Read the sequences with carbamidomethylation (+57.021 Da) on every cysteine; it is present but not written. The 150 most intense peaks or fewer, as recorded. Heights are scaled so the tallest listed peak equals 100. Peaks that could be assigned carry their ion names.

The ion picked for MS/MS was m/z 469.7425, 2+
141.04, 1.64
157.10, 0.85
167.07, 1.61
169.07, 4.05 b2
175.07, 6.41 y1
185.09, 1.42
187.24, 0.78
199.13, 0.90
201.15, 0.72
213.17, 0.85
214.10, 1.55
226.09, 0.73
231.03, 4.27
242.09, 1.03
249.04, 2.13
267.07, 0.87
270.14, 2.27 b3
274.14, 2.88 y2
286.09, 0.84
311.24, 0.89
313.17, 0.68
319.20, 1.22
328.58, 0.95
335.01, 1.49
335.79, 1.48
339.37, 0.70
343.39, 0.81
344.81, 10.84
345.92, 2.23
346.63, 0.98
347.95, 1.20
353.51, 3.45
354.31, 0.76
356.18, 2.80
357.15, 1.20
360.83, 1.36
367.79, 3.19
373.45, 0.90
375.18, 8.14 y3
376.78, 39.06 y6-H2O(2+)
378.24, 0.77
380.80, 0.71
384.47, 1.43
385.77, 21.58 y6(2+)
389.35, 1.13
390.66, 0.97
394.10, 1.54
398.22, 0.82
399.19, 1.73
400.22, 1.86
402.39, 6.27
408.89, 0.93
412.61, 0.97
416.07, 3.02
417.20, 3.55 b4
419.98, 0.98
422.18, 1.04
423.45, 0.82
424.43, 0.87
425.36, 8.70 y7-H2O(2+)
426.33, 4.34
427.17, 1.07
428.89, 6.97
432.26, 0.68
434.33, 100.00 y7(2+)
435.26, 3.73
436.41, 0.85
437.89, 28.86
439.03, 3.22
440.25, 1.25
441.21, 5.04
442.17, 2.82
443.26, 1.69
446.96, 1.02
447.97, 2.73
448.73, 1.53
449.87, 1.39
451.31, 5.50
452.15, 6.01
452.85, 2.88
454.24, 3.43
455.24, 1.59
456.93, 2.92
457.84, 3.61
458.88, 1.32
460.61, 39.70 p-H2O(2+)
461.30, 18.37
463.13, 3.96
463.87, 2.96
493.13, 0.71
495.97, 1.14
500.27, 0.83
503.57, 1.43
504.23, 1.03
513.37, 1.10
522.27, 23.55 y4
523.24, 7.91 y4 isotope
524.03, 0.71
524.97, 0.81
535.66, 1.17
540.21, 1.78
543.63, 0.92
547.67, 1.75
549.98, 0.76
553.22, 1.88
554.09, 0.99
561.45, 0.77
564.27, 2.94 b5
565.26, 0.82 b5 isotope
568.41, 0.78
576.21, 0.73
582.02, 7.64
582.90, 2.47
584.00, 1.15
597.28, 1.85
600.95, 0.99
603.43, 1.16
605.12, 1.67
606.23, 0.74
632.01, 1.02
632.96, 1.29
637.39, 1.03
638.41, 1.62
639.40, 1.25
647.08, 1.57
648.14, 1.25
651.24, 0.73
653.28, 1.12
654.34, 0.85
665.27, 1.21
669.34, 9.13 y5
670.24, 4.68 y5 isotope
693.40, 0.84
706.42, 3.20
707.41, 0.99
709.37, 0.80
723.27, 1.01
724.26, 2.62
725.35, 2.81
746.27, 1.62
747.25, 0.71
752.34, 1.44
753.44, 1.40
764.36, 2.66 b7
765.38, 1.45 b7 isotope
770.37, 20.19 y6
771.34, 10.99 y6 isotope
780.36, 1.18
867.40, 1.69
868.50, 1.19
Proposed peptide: APTM[Oxidation]FTVR (99%)
Modifications: oxidation on M4
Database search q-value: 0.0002
Taxon: Chlamydomonas reinhardtii
Precursor neutral mass: 937.470 Da

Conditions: The material is from Chlamydomonas reinhardtii. Sample conditions: run type: fraction series; strain: UTEX 2337 (cell wall-less); material: whole cells; extract: nuclear extract (CelLytic PN kit); method: size exclusion fractionation (BioSep-SEC-s4000), Orbitrap Fusion; fraction: 14. The enzyme used for digestion was trypsin. Fragments were measured at unit resolution, so match them within 0.5 m/z.